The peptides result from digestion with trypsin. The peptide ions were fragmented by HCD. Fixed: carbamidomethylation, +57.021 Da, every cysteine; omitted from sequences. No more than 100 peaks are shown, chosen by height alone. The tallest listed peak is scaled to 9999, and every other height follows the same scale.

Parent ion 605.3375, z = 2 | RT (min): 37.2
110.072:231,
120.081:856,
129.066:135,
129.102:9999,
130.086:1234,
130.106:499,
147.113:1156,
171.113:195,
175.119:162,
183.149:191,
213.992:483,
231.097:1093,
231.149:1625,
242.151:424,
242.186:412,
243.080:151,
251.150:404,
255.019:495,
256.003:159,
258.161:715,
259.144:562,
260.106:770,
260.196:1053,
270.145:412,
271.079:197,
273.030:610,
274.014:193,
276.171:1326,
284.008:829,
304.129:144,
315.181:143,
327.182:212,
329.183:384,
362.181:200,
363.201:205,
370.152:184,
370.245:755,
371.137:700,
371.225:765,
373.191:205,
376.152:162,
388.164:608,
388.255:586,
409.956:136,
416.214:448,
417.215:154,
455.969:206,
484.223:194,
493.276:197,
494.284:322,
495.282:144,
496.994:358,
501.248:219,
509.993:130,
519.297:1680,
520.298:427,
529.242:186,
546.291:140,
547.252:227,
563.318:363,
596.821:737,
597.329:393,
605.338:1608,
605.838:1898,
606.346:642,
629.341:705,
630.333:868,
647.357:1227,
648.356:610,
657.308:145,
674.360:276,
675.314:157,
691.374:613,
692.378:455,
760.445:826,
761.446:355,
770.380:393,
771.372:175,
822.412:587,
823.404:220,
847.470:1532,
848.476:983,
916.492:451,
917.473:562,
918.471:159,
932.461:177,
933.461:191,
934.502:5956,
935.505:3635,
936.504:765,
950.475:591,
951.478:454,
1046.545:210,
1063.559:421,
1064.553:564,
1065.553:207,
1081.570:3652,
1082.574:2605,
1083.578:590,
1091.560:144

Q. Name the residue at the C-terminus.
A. K, that is, lysine.

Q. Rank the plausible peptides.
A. {"KFSSIQMQLK": "99%"}

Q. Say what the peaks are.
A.
- 129.102: y1-H2O+
- 934.502: y8+
- 1081.570: y9+
- 935.505: y8+ M+1
- 1082.574: y9+ M+1
- 605.838: p++ M+1
- 519.297: y4+
- 605.338: p++
- 847.470: y7+
- 276.171: b2+
- 130.086: y1-NH3+
- 647.357: y5+
- 147.113: y1+
- 260.196: y2+
- 848.476: y7+ M+1
- 630.333: y5-NH3+
- 120.081: immonium F
- 760.445: y6+
- 260.106: internal QM
- 371.225: y3-NH3+
- 936.504: y8+ M+2
- 370.245: y3-H2O+
- 596.821: p-NH3++
- 258.161: b2-H2O+
- 691.374: b6+
- 648.356: y5+ M+1
- 388.164: internal QMQ
- 950.475: b8+
- 1083.578: y9+ M+2
- 822.412: b7+
- 388.255: y3+
- 1064.553: y9-NH3+
- 917.473: y8-NH3+
- 259.144: b2-NH3+
- 130.106: y1-H2O+ M+1
- 692.378: b6+ M+1
- 951.478: b8+ M+1
- 916.492: y8-H2O+
- 416.214: internal SSIQ
- 520.298: y4+ M+1
- 242.151: internal IQ
- 1063.559: b9+
- 242.186: y2-H2O+
- 597.329: p-NH3++ M+1
- 329.183: internal SIQ
- 563.318: b5+
- 761.446: y6+ M+1
- 501.248: internal IQMQ
- 1065.553: y9-NH3+ M+1
- 373.191: internal IQM
- 363.201: b3+
- 933.461: b8-H2O+ M+1
- 932.461: b8-H2O+
- 918.471: y8-NH3+ M+1
- 417.215: internal SSIQ M+1
- 546.291: b5-NH3+